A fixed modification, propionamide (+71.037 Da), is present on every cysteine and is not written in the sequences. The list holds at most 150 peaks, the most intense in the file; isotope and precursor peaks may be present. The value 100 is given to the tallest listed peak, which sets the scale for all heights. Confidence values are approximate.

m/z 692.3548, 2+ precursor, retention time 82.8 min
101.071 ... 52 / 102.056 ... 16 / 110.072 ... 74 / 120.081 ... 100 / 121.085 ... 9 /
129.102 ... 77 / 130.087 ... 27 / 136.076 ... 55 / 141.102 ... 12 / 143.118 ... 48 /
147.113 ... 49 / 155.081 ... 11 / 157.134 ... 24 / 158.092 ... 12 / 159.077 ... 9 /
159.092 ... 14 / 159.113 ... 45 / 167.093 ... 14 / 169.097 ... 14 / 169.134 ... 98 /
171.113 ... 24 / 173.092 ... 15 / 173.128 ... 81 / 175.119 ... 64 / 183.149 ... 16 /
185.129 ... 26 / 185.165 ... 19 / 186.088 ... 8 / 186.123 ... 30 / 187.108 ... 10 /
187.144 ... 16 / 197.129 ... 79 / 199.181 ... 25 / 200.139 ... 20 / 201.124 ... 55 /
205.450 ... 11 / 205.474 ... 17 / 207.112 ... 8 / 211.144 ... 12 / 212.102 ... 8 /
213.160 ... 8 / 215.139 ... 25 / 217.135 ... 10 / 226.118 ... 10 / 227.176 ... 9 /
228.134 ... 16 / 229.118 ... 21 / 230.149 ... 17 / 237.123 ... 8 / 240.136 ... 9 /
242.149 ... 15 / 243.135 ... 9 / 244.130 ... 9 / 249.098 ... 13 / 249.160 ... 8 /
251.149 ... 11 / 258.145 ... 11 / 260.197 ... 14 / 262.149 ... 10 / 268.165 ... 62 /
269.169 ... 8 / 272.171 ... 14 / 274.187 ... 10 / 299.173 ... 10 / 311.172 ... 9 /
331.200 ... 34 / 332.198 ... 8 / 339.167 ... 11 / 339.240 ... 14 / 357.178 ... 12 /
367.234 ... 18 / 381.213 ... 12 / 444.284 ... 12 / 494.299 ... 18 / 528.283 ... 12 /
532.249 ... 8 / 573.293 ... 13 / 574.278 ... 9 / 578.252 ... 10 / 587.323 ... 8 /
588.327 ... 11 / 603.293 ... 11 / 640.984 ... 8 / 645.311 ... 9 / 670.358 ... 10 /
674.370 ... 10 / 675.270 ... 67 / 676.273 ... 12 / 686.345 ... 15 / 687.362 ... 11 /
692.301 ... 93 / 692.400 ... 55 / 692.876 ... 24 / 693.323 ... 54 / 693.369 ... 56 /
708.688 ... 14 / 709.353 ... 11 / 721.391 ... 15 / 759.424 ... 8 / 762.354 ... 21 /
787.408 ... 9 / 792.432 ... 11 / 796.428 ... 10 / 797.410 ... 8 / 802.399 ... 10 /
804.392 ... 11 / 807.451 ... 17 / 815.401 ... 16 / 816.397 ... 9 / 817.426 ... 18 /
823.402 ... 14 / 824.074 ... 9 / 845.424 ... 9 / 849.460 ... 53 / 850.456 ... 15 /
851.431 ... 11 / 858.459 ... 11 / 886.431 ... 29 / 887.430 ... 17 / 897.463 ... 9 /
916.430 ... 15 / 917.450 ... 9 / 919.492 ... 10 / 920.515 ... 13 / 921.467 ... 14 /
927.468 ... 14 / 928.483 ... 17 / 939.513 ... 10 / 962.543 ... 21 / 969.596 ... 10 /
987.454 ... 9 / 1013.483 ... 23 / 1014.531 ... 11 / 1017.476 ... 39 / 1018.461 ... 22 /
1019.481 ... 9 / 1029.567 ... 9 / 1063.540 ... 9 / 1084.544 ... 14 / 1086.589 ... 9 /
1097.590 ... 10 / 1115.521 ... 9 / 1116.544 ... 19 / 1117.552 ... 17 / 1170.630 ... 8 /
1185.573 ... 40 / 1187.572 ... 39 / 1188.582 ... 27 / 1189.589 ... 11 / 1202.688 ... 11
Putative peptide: PVAVMAESAFSFK (0.99)
PTMs: none
Molecular formula: C64H98N14O18S
Monoisotopic mass: 1382.6904 Da
Precursor error: +3.3 ppm
Share of listed intensity explained: 26%
Cleavages seen: 9 of 12
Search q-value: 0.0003
From protein: COP9 signalosome complex subunit 8 (COPS8, Q99627)
Position in protein: 2-14
Measured neutral mass: 1382.695 Da
Order taken from the database: P1-V2, S8-A9, S11-F12
Peak identities:
* 102.056 = Imm-E
* 120.081 = Imm-F
* 121.085 = Imm-F M+1
* 129.102 = y1-H2O
* 130.087 = y1-NH3
* 147.113 = y1
* 169.134 = a2
* 197.129 = b2
* 268.165 = b3
* 269.169 = b3 M+1
* 339.240 = a4
* 367.234 = b4
* 381.213 = y3
* 528.283 = y4
* 686.345 = y6
* 815.401 = y7
* 886.431 = y8
* 887.430 = y8 M+1
* 1017.476 = y9
* 1116.544 = y10
* 1117.552 = y10 M+1
* 1187.572 = y11
* 1188.582 = y11 M+1
* 1189.589 = y11 M+2

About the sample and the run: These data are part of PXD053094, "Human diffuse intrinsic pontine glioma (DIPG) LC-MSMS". Species sampled: Homo sapiens. Recorded for this sample: material: anti-Flag immunoprecipitate from whole-cell lysate; extract: Flag affinity pull-down, SDS-PAGE gel bands. For digestion, trypsin was used. The peptide ions were fragmented by HCD; the mass spectrometer was Q Exactive HF.